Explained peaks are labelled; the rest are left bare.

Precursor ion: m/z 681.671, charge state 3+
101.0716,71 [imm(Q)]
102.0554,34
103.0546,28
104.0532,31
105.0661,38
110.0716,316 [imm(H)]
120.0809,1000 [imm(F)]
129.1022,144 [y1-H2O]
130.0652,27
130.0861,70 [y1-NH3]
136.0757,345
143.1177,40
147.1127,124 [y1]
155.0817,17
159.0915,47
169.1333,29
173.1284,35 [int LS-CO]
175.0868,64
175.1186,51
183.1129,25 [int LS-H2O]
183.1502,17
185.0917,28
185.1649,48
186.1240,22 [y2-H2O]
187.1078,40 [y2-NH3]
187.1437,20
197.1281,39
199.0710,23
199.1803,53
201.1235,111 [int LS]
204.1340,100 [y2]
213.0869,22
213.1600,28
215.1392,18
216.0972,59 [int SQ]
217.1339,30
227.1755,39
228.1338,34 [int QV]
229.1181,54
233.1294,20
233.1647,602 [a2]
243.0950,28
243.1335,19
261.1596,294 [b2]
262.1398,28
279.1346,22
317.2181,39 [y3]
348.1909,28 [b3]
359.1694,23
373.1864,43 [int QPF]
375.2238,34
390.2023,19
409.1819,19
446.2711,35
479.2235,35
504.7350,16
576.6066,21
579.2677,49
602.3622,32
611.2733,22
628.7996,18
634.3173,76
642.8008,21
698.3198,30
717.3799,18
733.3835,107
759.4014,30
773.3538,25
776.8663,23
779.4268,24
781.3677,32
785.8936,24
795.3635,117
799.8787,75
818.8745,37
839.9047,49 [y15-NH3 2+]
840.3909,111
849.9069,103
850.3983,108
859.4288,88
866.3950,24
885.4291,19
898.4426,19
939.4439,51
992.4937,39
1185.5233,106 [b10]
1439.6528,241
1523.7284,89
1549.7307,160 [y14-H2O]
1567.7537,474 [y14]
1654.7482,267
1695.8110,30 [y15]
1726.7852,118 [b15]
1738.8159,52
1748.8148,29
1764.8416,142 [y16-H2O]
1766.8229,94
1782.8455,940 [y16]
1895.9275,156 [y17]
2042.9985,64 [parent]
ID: FLSQPFQVAEVFTGHLGK + a calcium ion in place of two protons (+37.947 Da) (site open) (high, 90%)
From protein: ATP synthase subunit beta (atp5f1b, A8WGC6)
Residues: 452-469

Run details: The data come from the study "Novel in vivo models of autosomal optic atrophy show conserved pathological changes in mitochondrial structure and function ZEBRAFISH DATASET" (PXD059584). organism=Danio rerio. Experimental condition: material: larval heads. Protein digestion was performed with trypsin. Instrument for these spectra: Q Exactive. Fragments with a clear isotope pattern were recalculated as singly charged ions.